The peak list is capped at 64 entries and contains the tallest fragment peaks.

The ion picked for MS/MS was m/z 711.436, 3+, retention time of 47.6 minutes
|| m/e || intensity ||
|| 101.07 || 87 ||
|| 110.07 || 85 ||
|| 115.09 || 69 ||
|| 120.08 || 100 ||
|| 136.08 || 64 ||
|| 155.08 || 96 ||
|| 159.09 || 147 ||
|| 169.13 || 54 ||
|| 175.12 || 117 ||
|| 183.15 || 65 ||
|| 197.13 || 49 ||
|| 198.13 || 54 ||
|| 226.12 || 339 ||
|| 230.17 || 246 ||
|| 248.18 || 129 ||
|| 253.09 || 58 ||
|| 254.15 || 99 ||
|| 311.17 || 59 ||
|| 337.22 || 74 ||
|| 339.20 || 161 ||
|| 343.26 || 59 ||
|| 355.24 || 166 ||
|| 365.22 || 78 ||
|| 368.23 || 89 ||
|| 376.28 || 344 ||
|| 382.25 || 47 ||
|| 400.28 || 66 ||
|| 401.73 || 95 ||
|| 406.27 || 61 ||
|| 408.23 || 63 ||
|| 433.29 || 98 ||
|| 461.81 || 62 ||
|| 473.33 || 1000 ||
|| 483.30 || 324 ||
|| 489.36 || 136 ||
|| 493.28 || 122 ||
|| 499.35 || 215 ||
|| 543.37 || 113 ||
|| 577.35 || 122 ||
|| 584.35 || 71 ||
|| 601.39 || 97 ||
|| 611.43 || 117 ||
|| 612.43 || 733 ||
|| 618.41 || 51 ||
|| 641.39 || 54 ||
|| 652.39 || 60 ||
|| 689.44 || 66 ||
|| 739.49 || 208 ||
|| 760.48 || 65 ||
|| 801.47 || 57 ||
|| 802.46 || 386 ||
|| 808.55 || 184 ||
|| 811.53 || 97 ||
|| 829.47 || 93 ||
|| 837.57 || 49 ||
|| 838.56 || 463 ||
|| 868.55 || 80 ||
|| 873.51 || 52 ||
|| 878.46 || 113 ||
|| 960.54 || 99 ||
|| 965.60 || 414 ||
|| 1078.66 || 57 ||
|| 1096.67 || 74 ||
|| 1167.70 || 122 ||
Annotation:
376.28 y1
473.33 y2
601.39 y3
811.53 y5
406.27 y5²⁺
868.55 y6
965.60 y7
483.30 y7²⁺
400.28 b2
499.35 b3
612.43 b4
808.55 b6
1096.67 b10
1167.70 b11
1078.66 b10-H2O
155.08 PG internal
169.13 PV-CO internal
197.13 PV internal
198.13 QP-CO internal
226.12 QP internal
254.15 PVG internal
311.17 PVGG internal
339.20 PLQ internal
365.22 PGPL internal
493.28 PGPLQ internal
101.07 Q immonium
230.17 whole tag
Interpretation: [+229.1629]-GLVLPVGGSSAPGPLQPK[+229.1629]
Conf.: near certain, 99%
Molecular formula: C92[13C]8H168N22[15N]2O26; Theoretical neutral mass: 2131.2771 Da; From protein: Mediator of RNA polymerase II transcription subunit 25 (Med25, A0A8I6AJG1); Taxon: Rattus norvegicus; Residues whose order the peaks leave open: G1-L2, P5-V6, G7-S10, P14-L15

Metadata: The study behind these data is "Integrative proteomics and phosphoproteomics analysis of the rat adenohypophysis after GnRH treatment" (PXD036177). The sample material stems from Rattus norvegicus. Sample details: material: adenohypophysis; multiplexed conditions: negative control and GnRH (gonadorelin) treated. Proteins were subjected to digestion with trypsin. Spectra from Q Exactive HF, fragmentation method HCD.